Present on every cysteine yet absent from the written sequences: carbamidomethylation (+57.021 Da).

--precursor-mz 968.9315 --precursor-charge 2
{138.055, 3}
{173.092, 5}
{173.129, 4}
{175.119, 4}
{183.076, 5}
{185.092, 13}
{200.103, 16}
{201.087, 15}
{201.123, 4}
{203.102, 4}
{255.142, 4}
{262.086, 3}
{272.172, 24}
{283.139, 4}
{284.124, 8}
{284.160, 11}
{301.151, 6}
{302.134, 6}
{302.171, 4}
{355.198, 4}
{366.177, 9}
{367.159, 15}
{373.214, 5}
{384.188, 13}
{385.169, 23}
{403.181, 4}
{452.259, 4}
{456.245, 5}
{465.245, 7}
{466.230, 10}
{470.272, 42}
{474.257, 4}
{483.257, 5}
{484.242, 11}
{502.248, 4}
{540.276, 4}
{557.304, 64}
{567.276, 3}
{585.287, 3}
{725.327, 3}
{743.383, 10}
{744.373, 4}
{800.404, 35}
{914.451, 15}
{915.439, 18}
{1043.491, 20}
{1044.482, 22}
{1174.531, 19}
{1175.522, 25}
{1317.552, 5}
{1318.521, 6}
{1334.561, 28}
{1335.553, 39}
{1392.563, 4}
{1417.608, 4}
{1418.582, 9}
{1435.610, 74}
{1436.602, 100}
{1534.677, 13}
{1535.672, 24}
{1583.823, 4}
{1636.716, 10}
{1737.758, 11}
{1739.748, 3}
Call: none found
Neutral mass: 1935.848 Da

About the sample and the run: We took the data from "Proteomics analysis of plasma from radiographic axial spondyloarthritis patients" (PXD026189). This sample is of Homo sapiens origin. Sample conditions: material: depleted plasma; treatment: adalimumab; clinical group: axial spondyloarthritis, non-responder. Cleavage enzyme: trypsin. The spectra were recorded on Q Exactive HF.